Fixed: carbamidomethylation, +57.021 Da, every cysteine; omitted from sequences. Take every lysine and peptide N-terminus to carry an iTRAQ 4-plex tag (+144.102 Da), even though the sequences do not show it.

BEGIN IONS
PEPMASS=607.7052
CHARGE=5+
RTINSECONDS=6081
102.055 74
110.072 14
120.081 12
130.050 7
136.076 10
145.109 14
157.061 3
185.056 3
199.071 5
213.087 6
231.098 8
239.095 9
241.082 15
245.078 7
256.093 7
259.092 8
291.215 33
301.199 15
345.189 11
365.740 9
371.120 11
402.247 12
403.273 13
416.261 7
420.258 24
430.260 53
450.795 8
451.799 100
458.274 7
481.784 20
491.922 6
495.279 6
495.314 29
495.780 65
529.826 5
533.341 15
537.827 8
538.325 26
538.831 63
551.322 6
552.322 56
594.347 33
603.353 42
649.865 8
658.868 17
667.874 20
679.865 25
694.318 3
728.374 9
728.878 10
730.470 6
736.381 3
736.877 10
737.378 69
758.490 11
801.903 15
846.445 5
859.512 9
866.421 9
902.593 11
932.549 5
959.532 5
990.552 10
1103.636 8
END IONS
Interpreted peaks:
102.055: imm. E
145.109: intact tag
231.098: EE-CO internal
241.082: EE-H2O internal
245.078: DE internal
259.092: EE internal
291.215: y1
345.189: b2
365.740: b4(2+)
402.247: y2-H2O
403.273: y4(2+)
420.258: y2
430.260: b5(2+)
451.799: y5(2+)
458.274: b3
495.314: y6(2+)
495.780: b6(2+)
529.826: y7-H2O(2+)
533.341: y3
538.831: y7(2+)
552.322: b7(2+)
594.347: y8-H2O(2+)
603.353: y8(2+)
658.868: y9-H2O(2+)
667.874: y9(2+)
679.865: b10-H3PO4(2+)
730.470: b4
737.378: b11-H3PO4(2+)
801.903: b12-H3PO4(2+)
859.512: b5
866.421: b13-H3PO4(2+)
902.593: y5
990.552: b6
1103.636: b7
Hits:
  AEIKEMLAS(ph)DDEEESSPKIEK, very high, 99%
Calculated monoisotopic mass: 3033.4952 Da
Precursor mass error: -1.8 ppm
Species: Mus musculus
Measured neutral mass: 3033.490 Da
Residues whose order the peaks leave open: A1-E2, A8-E12

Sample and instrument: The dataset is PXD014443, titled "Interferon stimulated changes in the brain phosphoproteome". The sample under study is from Mus musculus. Proteins were cut into peptides with trypsin. Spectra were acquired on Q Exactive.